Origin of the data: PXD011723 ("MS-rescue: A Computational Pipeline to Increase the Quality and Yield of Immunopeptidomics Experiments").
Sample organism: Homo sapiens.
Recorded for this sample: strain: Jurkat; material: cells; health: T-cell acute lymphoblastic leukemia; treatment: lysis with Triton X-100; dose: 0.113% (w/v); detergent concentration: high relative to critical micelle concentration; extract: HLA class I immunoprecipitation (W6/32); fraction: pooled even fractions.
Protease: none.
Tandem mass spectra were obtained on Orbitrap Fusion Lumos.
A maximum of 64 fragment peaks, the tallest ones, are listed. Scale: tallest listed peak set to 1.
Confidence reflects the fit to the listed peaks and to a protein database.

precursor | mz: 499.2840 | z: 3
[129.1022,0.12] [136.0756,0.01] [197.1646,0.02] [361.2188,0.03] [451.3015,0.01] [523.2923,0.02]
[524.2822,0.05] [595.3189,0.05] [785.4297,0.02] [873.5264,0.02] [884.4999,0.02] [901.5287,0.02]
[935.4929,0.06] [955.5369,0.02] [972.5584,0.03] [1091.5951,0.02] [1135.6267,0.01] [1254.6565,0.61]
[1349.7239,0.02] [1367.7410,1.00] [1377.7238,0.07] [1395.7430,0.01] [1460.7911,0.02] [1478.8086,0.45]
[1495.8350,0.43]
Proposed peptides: {"KLYRPGSVAYVSR": "99%"}
PTMs: none | Molecular formula: C68H110N20O18 | Matched intensity: 77% | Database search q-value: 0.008 | Neutral mass: 1494.830 Da | Stretches of unproven order: P5-V8, V11-R13
What each peak is: 136.08 -> Y immonium, 361.22 -> y3, 524.28 -> y4, 595.32 -> y5, 785.43 -> b7-17, 873.53 -> a8, 884.50 -> b8-17, 901.53 -> b8, 935.49 -> y9, 955.54 -> b9-17, 972.56 -> b9, 1091.60 -> y10, 1135.63 -> b10, 1254.66 -> y11, 1349.72 -> y12-18, 1367.74 -> y12, 1495.84 -> precursor